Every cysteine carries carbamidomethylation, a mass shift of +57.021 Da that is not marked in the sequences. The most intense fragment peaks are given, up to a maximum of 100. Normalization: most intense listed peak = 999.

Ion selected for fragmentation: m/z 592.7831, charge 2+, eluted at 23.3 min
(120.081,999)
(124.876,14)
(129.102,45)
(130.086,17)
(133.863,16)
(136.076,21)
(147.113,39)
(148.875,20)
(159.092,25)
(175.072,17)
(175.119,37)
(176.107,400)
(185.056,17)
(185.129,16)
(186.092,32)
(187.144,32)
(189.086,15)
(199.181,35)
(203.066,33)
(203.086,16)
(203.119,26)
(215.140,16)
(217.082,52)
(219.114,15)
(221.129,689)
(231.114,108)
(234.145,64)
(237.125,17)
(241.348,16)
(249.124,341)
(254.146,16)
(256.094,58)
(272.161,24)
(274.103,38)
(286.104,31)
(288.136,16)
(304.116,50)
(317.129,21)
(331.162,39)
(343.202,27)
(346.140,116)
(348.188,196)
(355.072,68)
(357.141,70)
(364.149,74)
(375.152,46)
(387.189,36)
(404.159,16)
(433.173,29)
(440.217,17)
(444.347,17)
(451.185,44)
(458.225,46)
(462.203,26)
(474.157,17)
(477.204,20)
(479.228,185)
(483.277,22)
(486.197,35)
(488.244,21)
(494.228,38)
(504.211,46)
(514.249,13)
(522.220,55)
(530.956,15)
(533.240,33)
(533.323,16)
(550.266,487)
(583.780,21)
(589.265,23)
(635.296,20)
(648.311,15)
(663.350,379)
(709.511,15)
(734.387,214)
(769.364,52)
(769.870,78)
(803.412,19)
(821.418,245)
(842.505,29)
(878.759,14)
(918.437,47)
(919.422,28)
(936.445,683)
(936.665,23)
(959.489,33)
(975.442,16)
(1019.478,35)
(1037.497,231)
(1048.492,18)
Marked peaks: 147.113 [y1 +K], 234.145 [y2 +S], 348.188 [y3 +N], 479.228 [y4 +M], 550.266 [y5 +A], 663.350 [y6 +I], 734.387 [y7 +A], 821.418 [y8 +S], 936.445 [y9 +D], 1037.497 [y10 +T], 249.124 [b2 +FT], 364.149 [b3 +D], 451.185 [b4 +S], 522.220 [b5 +A], 129.102 [y1-H2O], 130.086 [y1-NH3], 331.162 [y3-NH3], 462.203 [y4-NH3], 533.240 [y5-NH3], 803.412 [y8-H2O], 918.437 [y9-H2O], 919.422 [y9-NH3], 1019.478 [y10-H2O], 231.114 [b2-H2O], 346.140 [b3-H2O], 433.173 [b4-H2O], 504.211 [b5-H2O], 221.129 [a2], 494.228 [a5], 583.780 [precursor-H2O 2+], 175.072 [DS-CO internal], 185.056 [DS-H2O internal], 185.129 [AI internal], 189.086 [TD-CO internal], 203.066 [DS internal], 203.086 [AM internal], 217.082 [TD internal], 256.094 [DSA-H2O internal], 272.161 [SAI internal], 274.103 [DSA internal], 286.104 [TDS-H2O internal], 304.116 [TDS internal], 317.129 [AMN internal], 375.152 [TDSA internal], 387.189 [DSAI internal], 404.159 [AMNS internal], 120.081 [immonium F]
Match: FTDSAIAMNSK
Est. probability: 99%
Calculated mass: 1183.5543 Da | Matched intensity: 80% | Source protein: Ataxin-2-like protein (ATXN2L, Q8WWM7) | Position in protein: 208-218

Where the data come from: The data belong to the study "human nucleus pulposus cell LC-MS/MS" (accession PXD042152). The sample comes from Homo sapiens. Conditions of this sample: material: nucleus pulposus cells; treatment: antibody immunoprecipitation; extract: co-immunoprecipitate, SDS-PAGE in-gel digest. Peptides were produced with trypsin as the protease. Instrument = Q Exactive; fragmentation = HCD.